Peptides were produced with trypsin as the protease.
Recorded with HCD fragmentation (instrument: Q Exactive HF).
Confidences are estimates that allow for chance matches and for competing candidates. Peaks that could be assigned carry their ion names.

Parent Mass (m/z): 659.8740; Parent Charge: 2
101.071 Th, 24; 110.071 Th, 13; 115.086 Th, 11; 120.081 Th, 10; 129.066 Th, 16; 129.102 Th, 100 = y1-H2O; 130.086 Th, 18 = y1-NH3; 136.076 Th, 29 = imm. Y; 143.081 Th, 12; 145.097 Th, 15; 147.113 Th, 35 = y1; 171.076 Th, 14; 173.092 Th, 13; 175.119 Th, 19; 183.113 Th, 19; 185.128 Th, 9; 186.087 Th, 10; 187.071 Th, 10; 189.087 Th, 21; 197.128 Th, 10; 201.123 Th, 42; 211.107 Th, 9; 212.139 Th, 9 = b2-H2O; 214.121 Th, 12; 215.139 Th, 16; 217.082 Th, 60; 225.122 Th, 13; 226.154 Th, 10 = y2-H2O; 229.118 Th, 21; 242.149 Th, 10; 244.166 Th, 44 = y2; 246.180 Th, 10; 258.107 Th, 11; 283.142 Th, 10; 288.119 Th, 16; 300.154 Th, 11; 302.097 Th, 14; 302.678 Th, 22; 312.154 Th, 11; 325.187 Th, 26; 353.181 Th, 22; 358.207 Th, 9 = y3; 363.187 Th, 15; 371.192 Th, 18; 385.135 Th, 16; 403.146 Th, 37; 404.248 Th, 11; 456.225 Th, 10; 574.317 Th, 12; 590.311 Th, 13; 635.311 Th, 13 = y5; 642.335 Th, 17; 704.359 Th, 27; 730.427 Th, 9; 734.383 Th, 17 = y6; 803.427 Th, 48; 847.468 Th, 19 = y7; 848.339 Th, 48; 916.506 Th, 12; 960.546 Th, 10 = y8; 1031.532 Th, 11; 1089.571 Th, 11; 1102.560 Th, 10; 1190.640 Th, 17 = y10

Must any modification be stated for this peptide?
No, there is none to report.

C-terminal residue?
Lysine [K].

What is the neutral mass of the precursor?
It comes to 1317.733 Da, via (m/z − 1.00728) × 2.

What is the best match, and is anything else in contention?
1) KTEILVNYNPK	99%